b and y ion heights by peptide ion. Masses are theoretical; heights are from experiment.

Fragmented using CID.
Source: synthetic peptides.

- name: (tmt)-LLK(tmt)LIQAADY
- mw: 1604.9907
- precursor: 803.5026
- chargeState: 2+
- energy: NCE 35
peak_mz  abundance  annotation
343.254  9  b1
456.338  9  b2
520.386  8  b5++
584.415  32  b6++
619.934  32  b7++
655.452  23  b8++
680.325  1  y6
712.966  100  b9++
926.680  6  b4
1039.764  6  b5
1150.667  7  y8
1167.823  2  b6
1263.751  10  y9

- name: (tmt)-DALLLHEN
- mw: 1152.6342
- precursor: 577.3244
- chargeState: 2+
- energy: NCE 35
peak_mz  abundance  annotation
262.103  2  y2
345.197  5  b1
399.162  23  y3
416.234  2  b2
446.776  71  b6++
511.298  100  b7++
512.246  59  y4
529.318  9  b3
625.330  3  y5
642.402  34  b4
738.414  1  y6
755.486  95  b5
809.452  3  y7
892.545  13  b6

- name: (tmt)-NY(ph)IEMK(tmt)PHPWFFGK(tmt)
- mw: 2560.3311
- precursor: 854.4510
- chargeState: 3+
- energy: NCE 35
peak_mz  abundance  annotation
344.213  3  b1
376.276  7  y1
433.297  9  y2
505.787  4  y6++
574.316  2  y7++
580.366  16  y3
587.243  5  b2
622.843  8  y8++
659.338  40  b6++
700.327  7  b3
707.864  5  b7++
727.434  32  y4
776.393  97  b8++
801.471  25  y9++
824.920  4  b9++
829.369  20  b4
866.992  13  y10++
913.513  9  y5
917.959  6  b10++
931.513  6  y11++
960.410  11  b5
988.055  3  y12++
991.494  8  b11++
1010.566  100  y6
1065.028  7  b12++
1093.539  2  b13++
1109.570  4  y13++
1147.625  4  y7
1244.678  24  y8
1317.668  11  b6
1551.780  6  b8

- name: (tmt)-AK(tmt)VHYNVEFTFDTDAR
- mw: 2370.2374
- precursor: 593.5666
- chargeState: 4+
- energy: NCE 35
peak_mz  abundance  annotation
231.619  1  y4++
246.156  16  y2
353.223  4  b5+++
361.183  3  y3
362.667  3  y6++
379.270  2  b3++
391.238  36  b6+++
413.190  5  y7++
424.261  40  b7+++
447.800  13  b4++
462.231  16  y4
467.275  100  b8+++
486.725  11  y8++
516.298  65  b9+++
529.332  8  b5++
538.911  4  y13+++
549.980  44  b10+++
551.246  4  y9++
571.934  14  y14+++
577.258  52  y5
586.353  13  b6++
635.887  21  b7++
637.345  29  b12+++
658.465  1  b2
671.028  4  b13+++
700.409  33  b8++
709.370  38  b14+++
724.326  31  y6
733.049  2  b15+++
739.333  3  y12++
773.943  23  b9++
824.467  8  b10++
825.374  29  y7
955.514  2  b12++
972.442  16  y8
1101.485  7  y9
1200.553  1  y10

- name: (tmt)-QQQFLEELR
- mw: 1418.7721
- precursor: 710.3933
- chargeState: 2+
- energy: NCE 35
peak_mz  abundance  annotation
288.203  58  y2
330.190  7  y5++
358.229  16  b1
417.246  22  y3
486.287  13  b2
546.288  6  y4
614.346  22  b3
659.372  7  y5
761.414  28  b4
806.441  12  y6
874.498  25  b5
934.499  11  y7
1003.541  46  b6
1062.558  25  y8
1132.584  100  b7
1245.668  20  b8

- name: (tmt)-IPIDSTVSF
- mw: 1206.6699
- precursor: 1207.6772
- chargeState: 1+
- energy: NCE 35
peak_mz  abundance  annotation
343.254  9  b1
440.307  2  b2
453.234  1  y4
553.391  10  b3
668.418  100  b4
755.450  13  b5
856.498  45  b6
865.430  61  y8
955.566  88  b7
1042.598  60  b8

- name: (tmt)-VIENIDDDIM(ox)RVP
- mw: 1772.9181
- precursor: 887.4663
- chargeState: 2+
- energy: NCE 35
peak_mz  abundance  annotation
329.239  17  b1
371.240  3  y3
442.323  16  b2
518.276  3  y4
571.365  28  b3
631.360  43  y5
685.408  17  b4
746.387  48  y6
780.400  75  b11++
798.492  58  b5
829.935  100  b12++
861.413  40  y7
913.519  85  b6
976.440  8  y8
1028.546  89  b7
1089.525  4  y9
1143.573  92  b8
1203.567  12  y10
1256.657  14  b9
1332.610  7  y11
1403.693  3  b10
1445.694  15  y12

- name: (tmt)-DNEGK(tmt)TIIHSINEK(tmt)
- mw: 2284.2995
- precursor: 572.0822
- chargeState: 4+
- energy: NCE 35
peak_mz  abundance  annotation
310.184  2  y3++
345.197  6  b1
357.212  1  y7+++
376.276  24  y1
410.242  1  y5++
459.240  2  b2
478.772  7  y6++
489.617  62  b9+++
501.785  3  b5++
505.318  20  y2
518.628  100  b10+++
535.314  3  y7++
547.675  5  y10+++
552.308  21  b6++
556.322  66  b11+++
588.283  23  b3
594.337  11  b12+++
608.851  55  b7++
609.696  7  y12+++
619.361  90  y3
637.351  30  b13+++
642.380  8  y9++
645.304  1  b4
647.711  10  y13+++
665.393  81  b8++
732.445  27  y4
733.922  33  b9++
777.438  7  b10++
819.477  24  y5
821.009  2  y10++
833.980  1  b11++
956.536  3  y6

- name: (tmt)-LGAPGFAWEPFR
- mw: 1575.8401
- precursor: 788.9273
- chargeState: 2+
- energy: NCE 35
peak_mz  abundance  annotation
343.254  25  b1
400.276  42  b2
403.203  4  y6++
419.240  54  y3
471.313  67  b3
548.283  5  y4
553.775  1  y9++
568.366  2  b4
625.387  5  b5
734.362  7  y5
772.456  12  b6
805.399  7  y6
843.493  22  b7
952.468  4  y7
1009.489  5  y8
1029.572  15  b8
1106.542  100  y9
1158.615  74  b9
1177.579  9  y10
1234.600  47  y11
1402.736  6  b11

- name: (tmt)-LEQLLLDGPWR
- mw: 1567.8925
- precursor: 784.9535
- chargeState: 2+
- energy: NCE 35
peak_mz  abundance  annotation
315.653  1  y5++
343.254  3  b1
458.251  1  y3
472.297  6  b2
515.273  100  y4
600.355  6  b3
613.830  1  y10++
630.299  2  y5
713.440  10  b4
743.383  3  y6
826.524  13  b5
856.468  3  y7
939.608  8  b6
969.552  2  y8
1054.635  89  b7
1097.610  4  y9
1111.656  3  b8
1226.653  4  y10